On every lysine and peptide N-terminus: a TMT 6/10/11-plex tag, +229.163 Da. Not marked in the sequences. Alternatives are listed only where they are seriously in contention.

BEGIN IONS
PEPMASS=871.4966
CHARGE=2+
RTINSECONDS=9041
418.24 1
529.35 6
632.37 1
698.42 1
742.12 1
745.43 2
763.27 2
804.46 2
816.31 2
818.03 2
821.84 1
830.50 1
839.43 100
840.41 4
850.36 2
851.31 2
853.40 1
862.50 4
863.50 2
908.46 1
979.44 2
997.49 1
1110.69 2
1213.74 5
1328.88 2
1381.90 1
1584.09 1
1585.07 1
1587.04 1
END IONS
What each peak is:
529.35 b3
632.37 y3
862.50 parent-H2O²⁺
997.49 b7
1213.74 y8
Proposed peptide: ALDAYYALQQK (probable)
Formula: C75[13C]8H130N16[15N]2O22; Precursor mass error: -1.7 ppm; Backbone bonds with an ion: 3 of 10; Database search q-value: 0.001; Neutral mass: 1740.979 Da

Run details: Digestion protease: trypsin. Which instrument and fragmentation? Orbitrap Fusion Lumos and CID. The fragment scans are low resolution (about ±0.5 m/z).